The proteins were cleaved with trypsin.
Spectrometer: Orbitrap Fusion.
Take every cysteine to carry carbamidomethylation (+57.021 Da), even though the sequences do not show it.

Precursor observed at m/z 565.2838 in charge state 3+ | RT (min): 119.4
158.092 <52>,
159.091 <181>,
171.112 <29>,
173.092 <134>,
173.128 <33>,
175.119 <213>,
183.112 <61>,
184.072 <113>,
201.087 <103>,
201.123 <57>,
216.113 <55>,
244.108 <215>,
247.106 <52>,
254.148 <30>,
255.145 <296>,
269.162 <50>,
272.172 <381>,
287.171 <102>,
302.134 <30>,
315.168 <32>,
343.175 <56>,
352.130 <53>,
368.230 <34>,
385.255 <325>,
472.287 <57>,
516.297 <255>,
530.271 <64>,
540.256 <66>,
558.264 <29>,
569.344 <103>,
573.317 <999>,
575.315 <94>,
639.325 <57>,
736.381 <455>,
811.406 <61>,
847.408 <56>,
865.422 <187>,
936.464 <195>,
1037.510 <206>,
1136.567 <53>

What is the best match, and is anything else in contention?
GSGLGWVTAEYGMLPR
Certainty: 0.99

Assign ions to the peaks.
  175.119 y1
  272.172 y2
  385.255 y3
  516.297 y4
  573.317 y5
  736.381 y6
  865.422 y7
  936.464 y8
  1037.510 y9
  1136.567 y10
  315.168 b4
  558.264 b6
  158.092 y1-NH3
  255.145 y2-NH3
  368.230 y3-NH3
  847.408 y7-H2O
  184.072 b3-H2O
  540.256 b6-H2O
  639.325 b7-H2O
  811.406 b9-H2O
  287.171 a4
  530.271 a6
  171.112 GL internal
  173.092 TA internal
  173.128 VT-CO internal
  183.112 VT-H2O internal
  201.087 AE internal
  201.123 VT internal
  216.113 GW-CO internal
  244.108 GW internal
  302.134 TAE internal
  343.175 GWV internal
  352.130 YGM internal
  159.091 immonium W

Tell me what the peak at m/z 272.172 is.
The peak at m/z 272.172 is assigned to y2, which represents the last 2 residues (PR), charge 1+.

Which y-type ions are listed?
y1, y2, y3, y4, y5, y6, y7, y8, y9 and y10.

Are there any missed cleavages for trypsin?
There are none.